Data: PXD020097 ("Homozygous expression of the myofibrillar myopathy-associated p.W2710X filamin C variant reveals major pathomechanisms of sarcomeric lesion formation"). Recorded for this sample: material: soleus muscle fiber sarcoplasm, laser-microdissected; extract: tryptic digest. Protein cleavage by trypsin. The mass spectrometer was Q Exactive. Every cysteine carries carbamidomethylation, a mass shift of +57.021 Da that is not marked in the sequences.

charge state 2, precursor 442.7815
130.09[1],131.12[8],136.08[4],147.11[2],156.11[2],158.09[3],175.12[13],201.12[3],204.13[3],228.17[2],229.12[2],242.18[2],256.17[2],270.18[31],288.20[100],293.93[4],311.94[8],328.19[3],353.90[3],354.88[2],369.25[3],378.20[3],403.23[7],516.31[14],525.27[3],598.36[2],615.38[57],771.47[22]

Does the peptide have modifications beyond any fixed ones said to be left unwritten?
Yes: formylation on K2.

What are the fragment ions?
y1 at 175.12; y2 at 288.20; y3 at 403.23; y4 at 516.31; y5 at 615.38; y6 at 771.47; b2 at 270.18; b3 at 369.25; y1-NH3 at 158.09; y5-NH3 at 598.36; a2 at 242.18; int(LD-CO) at 201.12; int(K[Formyl]V-CO) at 228.17; int(LD) at 229.12; int(K[Formyl]V) at 256.17; int(VLD) at 328.19

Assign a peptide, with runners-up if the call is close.
LK[Formyl]VLDLR
Certainty: 90%

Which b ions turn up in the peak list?
b2 and b3.

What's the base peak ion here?
Assignment for m/z 288.20: y2, i.e. the last 2 residues (LR), charge 1+.